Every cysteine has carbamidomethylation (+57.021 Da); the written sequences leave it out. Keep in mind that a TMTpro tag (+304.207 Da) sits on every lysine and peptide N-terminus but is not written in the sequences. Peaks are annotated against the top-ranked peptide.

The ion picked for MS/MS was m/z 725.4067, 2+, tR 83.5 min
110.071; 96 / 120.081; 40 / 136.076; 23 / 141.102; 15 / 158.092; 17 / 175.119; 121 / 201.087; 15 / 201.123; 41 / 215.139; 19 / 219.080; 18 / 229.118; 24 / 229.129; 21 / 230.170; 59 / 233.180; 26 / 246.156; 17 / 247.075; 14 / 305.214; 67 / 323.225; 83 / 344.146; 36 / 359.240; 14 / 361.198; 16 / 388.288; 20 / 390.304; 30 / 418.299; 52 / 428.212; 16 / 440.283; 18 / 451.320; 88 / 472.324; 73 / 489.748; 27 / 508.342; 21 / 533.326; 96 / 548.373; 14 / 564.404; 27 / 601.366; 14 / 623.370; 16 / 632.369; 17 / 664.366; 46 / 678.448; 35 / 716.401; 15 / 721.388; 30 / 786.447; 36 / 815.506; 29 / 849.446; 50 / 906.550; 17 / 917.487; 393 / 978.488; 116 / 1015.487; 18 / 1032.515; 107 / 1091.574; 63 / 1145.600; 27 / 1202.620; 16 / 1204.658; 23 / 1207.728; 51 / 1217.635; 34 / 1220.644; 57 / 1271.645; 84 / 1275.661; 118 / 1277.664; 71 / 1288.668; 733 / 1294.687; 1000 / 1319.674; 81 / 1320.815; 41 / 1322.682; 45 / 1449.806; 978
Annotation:
  175.119 y1
  246.156 y2
  359.240 y3
  472.324 y4
  601.366 y5
  786.447 y7
  917.487 y8
  1032.515 y9
  418.299 b1
  533.326 b2
  664.366 b3
  721.388 b4
  849.446 b5
  978.488 b6
  1091.574 b7
  1204.658 b8
  158.092 y1-NH3
  229.129 y2-NH3
  1015.487 y9-NH3
  390.304 a1
  716.401 precursor-H2O^2+
  1449.806 precursor
  428.212 internal GQEL
  305.214 tag ion
Best match: IDMGQELLAR (very strong, 99%)
Modified residues: only the fixed ones; Elemental formula: C56[13C]7H109N15[15N]2O19S; Error: +0.5 ppm; Intensity explained: 43%; Backbone bonds with an ion: 9 of 9; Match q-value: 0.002; Protein: Spectrin beta chain, non-erythrocytic 2 (Sptbn2, Q9QWN8); Residues: 1967-1976; Organism: Rattus norvegicus; Specificity: one end was not made by the enzyme

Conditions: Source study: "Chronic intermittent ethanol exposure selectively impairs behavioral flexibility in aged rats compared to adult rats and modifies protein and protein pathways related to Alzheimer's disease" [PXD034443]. Source species: Rattus norvegicus. Sample details: material: hippocampus; time: young adult (8 weeks old at start); tmt mix: ethanol gavage and water gavage rats; fraction: 1. The digesting enzyme was trypsin. The measurements were made on Q Exactive HF.